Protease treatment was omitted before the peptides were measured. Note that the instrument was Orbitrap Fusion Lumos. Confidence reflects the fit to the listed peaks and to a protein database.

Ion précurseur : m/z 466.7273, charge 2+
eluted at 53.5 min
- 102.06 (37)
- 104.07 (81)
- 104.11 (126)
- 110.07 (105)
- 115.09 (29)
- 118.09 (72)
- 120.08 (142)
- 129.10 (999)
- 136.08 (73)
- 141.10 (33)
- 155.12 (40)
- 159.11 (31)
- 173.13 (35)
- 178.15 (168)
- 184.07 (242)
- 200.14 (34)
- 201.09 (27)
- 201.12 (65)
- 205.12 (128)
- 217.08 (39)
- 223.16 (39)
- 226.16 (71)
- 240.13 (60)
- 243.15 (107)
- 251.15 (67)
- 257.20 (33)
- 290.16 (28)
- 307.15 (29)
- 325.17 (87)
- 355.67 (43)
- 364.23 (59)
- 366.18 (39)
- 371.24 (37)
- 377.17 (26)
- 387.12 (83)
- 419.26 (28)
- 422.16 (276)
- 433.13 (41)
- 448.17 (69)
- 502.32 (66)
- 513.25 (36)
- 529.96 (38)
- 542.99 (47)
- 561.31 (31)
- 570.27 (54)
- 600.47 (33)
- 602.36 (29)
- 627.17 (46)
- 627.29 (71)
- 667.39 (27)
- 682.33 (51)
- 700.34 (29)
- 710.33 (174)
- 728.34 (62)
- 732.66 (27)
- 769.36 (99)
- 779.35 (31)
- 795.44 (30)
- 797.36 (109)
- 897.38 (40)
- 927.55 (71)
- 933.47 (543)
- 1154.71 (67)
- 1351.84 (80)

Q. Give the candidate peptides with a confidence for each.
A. HIDFGGTSV, 99%

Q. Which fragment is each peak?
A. 110.07 immonium H; 118.09 y1; 120.08 immonium F; 205.12 y2; 223.16 a2; 251.15 b2; 355.67 b7-H2O^2; 366.18 b3; 513.25 b4; 570.27 b5; 627.29 b6; 700.34 a7; 710.33 b7-H2O; 728.34 b7; 797.36 b8-H2O

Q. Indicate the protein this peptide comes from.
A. Lysine-specific demethylase 7A (KDM7A, Q6ZMT4), residues 282 to 290; number of other genes with the same peptide: 2.